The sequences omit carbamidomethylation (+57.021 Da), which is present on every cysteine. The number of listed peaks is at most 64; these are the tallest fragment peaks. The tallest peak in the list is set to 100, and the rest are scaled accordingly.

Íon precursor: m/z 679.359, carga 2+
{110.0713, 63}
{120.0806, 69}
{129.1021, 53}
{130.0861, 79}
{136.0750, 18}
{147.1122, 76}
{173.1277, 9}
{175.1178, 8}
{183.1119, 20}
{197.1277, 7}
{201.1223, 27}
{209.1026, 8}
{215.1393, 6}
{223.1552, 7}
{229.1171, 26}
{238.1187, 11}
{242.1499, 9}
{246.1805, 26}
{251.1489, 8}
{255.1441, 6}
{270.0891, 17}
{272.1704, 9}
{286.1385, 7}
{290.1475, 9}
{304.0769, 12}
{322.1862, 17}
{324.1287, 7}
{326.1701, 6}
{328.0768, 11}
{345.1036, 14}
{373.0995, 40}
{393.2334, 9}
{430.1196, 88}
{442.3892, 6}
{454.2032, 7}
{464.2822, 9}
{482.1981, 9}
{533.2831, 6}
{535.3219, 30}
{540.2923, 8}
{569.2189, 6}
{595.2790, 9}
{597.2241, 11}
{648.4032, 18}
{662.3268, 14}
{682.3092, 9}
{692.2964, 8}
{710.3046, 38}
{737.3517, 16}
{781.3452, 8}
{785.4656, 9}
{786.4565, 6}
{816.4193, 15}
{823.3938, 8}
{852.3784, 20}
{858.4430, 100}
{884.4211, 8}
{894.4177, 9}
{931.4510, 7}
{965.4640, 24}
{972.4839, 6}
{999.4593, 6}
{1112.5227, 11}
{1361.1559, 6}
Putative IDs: {"LDGTDAHIAAFVK": "99%"}
PTMs: none | Molecular formula: C61H96N16O19 | Theoretical neutral mass: 1356.7038 Da | Bonds covered: 9 of 12 | Source protein: Isoleucine--tRNA ligase (ileS, A0AA87NP28) | Neutral mass: 1356.703 Da
Peak labels: y1 (147.1122); y2 (246.1805); y4 (464.2822); y5 (535.3219); y6 (648.4032); y7 (785.4656); y7++ (393.2334); b2 (229.1171); b3 (286.1385); b7 (710.3046); b8 (823.3938); b9 (894.4177); b10 (965.4640); b11 (1112.5227); y1-H2O (129.1021); y1-NH3 (130.0861); b7-H2O (692.2964); a2 (201.1223); a7 (682.3092); internal AH (209.1026); internal HI-CO (223.1552); internal HI (251.1489); internal AAF (290.1475); internal AHI (322.1862); internal DAH (324.1287); Imm-H (110.0713); Imm-F (120.0806)

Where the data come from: Recorded for this sample: material: cell pellet. Cleaved with trypsin. What were the spectra measured on? Q Exactive.